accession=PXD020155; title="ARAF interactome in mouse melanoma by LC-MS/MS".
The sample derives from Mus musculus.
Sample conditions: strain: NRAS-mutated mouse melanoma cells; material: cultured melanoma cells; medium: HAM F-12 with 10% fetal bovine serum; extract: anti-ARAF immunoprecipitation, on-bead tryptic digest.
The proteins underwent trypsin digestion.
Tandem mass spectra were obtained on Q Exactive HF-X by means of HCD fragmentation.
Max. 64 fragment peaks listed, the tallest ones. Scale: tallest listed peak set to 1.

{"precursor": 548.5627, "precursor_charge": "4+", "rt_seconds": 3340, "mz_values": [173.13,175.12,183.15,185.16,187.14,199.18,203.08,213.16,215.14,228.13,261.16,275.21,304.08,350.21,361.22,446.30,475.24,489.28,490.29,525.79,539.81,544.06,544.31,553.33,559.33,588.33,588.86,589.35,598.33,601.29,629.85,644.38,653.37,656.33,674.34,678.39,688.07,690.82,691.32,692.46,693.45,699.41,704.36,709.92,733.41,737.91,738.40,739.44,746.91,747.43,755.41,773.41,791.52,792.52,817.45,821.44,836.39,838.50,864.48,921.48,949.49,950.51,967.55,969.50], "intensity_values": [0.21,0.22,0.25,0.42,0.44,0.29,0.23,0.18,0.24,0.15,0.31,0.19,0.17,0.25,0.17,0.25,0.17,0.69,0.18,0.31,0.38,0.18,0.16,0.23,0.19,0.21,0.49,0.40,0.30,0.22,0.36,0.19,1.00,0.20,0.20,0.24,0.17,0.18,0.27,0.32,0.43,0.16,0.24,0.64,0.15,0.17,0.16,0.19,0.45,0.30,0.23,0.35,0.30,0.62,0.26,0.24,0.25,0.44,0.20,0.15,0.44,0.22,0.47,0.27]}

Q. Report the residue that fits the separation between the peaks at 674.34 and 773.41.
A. Taking the difference yields 99.07, in agreement with valine (V), residue mass 99.07.

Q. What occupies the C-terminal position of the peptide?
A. Arginine (R).

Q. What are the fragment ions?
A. {"175.12": "y(1) +R", "361.22": "y(3) +VS", "489.28": "y(4) +Q", "699.41": "y(6) +PI", "350.21": "y(6)²⁺", "553.33": "y(9)²⁺ +LRH", "588.86": "y(10)²⁺ +A", "653.37": "y(11)²⁺ +E", "709.92": "y(12)²⁺ +L", "688.07": "y(18)³⁺", "674.34": "b(6)", "773.41": "b(7) +V", "678.39": "b(12)²⁺", "746.91": "b(13)²⁺ +H", "644.38": "y(11)-H2O²⁺", "656.33": "b(6)-H2O", "755.41": "b(7)-H2O", "737.91": "b(13)-H2O²⁺", "738.40": "b(13)-NH3²⁺", "544.06": "parent-H2O⁴⁺", "544.31": "parent-NH3⁴⁺"}

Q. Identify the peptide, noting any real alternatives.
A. ETSRISVLEALRHPIQVSR (prob. 99%)

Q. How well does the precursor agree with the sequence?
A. Theory gives m/z 548.5631; the error is then -0.7 ppm.

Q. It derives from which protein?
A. ATPase family AAA domain-containing protein 3A (Atad3a, Q925I1), residues 286 to 304.

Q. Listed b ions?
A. b6, b7, b12 and b13.

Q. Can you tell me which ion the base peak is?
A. Ion: y(11)²⁺. m/z: 653.37. Corresponds to the last 11 residues (EALRHPIQVSR), charge 2+.